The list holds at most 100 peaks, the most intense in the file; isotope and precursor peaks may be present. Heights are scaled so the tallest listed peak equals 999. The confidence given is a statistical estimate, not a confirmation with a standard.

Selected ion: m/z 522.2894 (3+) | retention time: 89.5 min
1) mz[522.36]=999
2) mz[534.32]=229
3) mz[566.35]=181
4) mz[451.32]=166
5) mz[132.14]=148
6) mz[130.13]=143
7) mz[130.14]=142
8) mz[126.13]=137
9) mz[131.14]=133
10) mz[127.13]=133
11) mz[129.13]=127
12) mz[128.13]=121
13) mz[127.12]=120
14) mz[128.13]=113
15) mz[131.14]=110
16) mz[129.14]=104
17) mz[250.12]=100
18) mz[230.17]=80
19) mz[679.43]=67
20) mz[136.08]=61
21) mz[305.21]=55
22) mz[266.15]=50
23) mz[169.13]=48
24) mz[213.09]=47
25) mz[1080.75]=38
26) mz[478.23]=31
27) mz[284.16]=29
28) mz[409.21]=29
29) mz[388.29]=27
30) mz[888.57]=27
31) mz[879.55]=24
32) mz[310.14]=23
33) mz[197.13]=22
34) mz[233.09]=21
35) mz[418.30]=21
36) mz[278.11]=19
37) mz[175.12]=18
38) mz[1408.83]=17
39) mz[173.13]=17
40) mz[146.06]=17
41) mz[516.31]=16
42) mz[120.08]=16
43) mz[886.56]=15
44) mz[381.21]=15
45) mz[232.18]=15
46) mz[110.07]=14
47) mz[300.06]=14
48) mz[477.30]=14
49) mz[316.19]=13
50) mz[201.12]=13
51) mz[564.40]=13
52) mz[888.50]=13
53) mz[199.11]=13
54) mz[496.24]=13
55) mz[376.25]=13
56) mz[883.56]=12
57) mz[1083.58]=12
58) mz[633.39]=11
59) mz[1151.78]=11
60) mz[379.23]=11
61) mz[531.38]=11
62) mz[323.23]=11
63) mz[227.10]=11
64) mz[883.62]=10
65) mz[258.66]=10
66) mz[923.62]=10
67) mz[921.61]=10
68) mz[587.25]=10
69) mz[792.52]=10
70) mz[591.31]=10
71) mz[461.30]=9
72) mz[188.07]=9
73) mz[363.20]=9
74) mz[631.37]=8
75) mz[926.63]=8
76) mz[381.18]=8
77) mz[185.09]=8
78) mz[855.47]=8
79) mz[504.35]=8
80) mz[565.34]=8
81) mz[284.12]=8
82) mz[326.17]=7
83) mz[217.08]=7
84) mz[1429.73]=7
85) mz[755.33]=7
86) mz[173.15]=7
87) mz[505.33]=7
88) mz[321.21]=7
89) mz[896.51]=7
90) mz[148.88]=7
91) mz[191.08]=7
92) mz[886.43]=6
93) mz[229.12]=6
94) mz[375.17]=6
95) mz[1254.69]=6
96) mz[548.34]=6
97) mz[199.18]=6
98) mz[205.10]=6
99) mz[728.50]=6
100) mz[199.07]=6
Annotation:
mz,ion
451.32,y1 +K(tmtpro)
566.35,y2 +D
679.43,y3 +I
792.52,y4 +I
879.55,y5 +S
278.11,b2 +NY
375.17,b3 +P
587.25,b5 +DP
886.43,b8 +VSI
548.34,y2-H2O
755.33,b7-H2O
250.12,a2
266.15,int(PVS-H2O)
284.16,int(PVS)
310.14,int(PDP)
409.21,int(PDPV)
496.24,int(PDPVS)
136.08,immonium Y
305.21,tag ion
126.13,reporter ion
127.12,reporter ion
127.13,reporter ion
128.13,reporter ion
128.13,reporter ion
129.13,reporter ion
129.14,reporter ion
130.13,reporter ion
130.14,reporter ion
131.14,reporter ion
131.14,reporter ion
132.14,reporter ion
Hits:
* NYPDPVSIIDK(tmtpro), probability 99%
Mods: a TMTpro tag on K11; Elemental formula: C65[13C]7H114N14[15N]2O22; Mass error: -0.3 ppm; Bond coverage: 8 of 10; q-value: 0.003; Stretches of unproven order: N1-Y2, D4-P5

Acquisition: Sample species: Mus musculus. Conditions of this sample: material: chondrocytes; extract: total protein (unenriched); fraction: 08. Digested with trypsin. Instrument for these spectra: Orbitrap Fusion Lumos.